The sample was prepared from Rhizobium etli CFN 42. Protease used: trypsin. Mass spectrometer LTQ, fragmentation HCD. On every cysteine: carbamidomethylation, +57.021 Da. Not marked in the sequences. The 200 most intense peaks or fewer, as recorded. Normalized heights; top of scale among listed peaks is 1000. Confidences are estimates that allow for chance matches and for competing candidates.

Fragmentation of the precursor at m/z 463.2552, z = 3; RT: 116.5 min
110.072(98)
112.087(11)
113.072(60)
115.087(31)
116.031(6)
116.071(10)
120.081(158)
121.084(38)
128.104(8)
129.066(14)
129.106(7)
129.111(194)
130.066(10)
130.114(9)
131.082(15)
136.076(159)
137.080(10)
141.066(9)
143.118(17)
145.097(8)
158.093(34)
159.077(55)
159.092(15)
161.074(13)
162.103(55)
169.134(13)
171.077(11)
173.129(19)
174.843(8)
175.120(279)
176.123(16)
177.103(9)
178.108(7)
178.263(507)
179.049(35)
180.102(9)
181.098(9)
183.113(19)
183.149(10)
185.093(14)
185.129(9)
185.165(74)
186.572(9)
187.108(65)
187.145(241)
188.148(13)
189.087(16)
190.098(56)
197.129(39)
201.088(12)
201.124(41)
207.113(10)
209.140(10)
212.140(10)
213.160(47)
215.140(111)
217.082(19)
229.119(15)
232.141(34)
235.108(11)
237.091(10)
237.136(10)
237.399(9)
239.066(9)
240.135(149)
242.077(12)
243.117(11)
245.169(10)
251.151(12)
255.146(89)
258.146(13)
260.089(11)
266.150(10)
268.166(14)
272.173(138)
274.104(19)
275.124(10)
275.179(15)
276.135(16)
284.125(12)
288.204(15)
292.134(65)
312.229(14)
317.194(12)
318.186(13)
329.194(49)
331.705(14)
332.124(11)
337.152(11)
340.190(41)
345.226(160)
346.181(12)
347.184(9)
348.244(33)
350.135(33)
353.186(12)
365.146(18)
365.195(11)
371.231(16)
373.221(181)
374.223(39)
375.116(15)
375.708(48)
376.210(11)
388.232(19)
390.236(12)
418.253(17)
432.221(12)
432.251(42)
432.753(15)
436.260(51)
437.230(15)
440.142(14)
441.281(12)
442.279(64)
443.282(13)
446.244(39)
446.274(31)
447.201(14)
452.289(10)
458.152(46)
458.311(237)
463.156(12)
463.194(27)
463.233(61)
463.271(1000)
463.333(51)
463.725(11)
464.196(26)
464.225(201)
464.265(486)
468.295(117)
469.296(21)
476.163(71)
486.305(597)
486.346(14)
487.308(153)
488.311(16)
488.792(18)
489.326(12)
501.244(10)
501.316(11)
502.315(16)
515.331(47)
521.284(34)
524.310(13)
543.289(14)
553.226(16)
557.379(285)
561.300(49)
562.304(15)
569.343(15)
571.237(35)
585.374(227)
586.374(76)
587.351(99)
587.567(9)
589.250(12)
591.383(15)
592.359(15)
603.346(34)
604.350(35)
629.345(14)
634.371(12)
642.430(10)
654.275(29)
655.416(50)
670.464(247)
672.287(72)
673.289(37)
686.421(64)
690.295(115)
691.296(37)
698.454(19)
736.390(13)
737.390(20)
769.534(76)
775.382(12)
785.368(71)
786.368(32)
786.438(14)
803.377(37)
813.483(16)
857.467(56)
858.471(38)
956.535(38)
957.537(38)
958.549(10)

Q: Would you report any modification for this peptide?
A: None to report.

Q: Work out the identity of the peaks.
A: 486.305 y4, 175.120 y1, 187.145 a2, 585.374 y5, 373.221 y3, 487.308 y4 M+1, 272.173 y2, 468.295 y4-H2O, 690.295 b7, 215.140 b2, 255.146 y2-NH3, 586.374 y5 M+1, 672.287 b7-H2O, 785.368 b8-H2O, 197.129 b2-H2O, 374.223 y3 M+1, 803.377 b8, 691.296 b7 M+1, 673.289 b7-H2O M+1, 158.093 y1-NH3, 786.368 b8-H2O M+1, 469.296 y4-H2O M+1, 698.454 y6, 274.104 internal TDG, 813.483 y7, 488.311 y4 M+2, 176.123 y1 M+1, 375.116 internal DGSD, 188.148 a2 M+1, 242.077 internal DGS-H2O, 775.382 a8, 260.089 internal DGS, 112.087 Imm-R-NH3

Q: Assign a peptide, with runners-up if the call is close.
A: TLTDGSDLVLTPR, probability 99%